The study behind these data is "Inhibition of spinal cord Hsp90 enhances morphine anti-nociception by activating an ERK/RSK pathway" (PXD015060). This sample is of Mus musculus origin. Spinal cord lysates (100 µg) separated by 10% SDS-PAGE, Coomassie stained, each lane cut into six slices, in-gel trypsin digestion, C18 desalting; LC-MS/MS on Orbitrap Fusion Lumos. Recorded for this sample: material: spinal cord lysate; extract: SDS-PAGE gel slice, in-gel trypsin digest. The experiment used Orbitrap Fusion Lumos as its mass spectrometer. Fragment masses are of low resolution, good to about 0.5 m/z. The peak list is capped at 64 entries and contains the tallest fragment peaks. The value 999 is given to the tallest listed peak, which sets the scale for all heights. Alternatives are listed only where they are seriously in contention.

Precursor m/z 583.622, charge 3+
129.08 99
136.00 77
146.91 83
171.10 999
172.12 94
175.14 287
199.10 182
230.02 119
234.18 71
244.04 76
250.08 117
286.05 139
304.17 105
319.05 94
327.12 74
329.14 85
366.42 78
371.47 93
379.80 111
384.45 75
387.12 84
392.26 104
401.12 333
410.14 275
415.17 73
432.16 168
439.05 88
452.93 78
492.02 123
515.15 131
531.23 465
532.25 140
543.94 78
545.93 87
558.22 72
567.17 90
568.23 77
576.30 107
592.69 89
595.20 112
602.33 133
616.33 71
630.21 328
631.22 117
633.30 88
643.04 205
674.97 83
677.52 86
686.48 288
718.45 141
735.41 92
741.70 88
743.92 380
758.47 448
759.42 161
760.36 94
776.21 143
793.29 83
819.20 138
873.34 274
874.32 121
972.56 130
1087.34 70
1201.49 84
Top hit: VVDSM[Oxidation]DNVDKVVQER, high
Mods: oxidation on M5
Formula: C71H121N21O28S
Calculated mass: 1747.8411 Da
Matched intensity: 52%
Order not shown by the fragments: none
Assignments: 175.14 (y1 +R) | 304.17 (y2 +E) | 432.16 (y3 +Q) | 531.23 (y4 +V) | 630.21 (y5 +V) | 758.47 (y6 +K) | 379.80 (y6++) | 873.34 (y7 +D) | 972.56 (y8 +V) | 543.94 (y9++ +N) | 1201.49 (y10 +D) | 674.97 (y11++ +M[Oxidation]) | 718.45 (y12++ +S) | 776.21 (y13++ +D) | 199.10 (b2 +VV) | 401.12 (b4 +DS) | 439.05 (b8++) | 415.17 (y3-NH3) | 171.10 (a2) | 532.25 (y4 M+1) | 631.22 (y5 M+1) | 759.42 (y6 M+1) | 874.32 (y7 M+1)